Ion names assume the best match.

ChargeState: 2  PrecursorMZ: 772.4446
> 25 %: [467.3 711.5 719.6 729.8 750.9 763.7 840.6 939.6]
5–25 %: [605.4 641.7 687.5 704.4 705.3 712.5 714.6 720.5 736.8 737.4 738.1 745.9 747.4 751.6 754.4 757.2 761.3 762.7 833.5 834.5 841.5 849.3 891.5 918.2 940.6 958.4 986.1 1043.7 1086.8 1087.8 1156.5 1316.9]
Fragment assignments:
  605.4 b5
  704.4 b6
  711.5 y6
  712.5 y6 M+1
  763.7 p-H2O++
  833.5 b7
  834.5 b7 M+1
  840.6 y7
  841.5 y7 M+1
  939.6 y8
  940.6 y8 M+1
  1043.7 b9
  1086.8 y9
  1316.9 y11
ID: [+57.0215]-GLTEFVEPIIQIK
Probability correct: 0.65
Close rivals: anything else, probability 0.35
Observed mass: 1542.875 Da

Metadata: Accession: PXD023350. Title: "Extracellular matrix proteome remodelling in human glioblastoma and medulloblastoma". The sample material stems from Homo sapiens. Sample details: material: brain tissue; extract: decellularized extracellular matrix. The protease here was trypsin. MS instrument: LTQ Orbitrap Velos | fragmentation: CID. The fragment scans are low resolution (about ±0.5 m/z).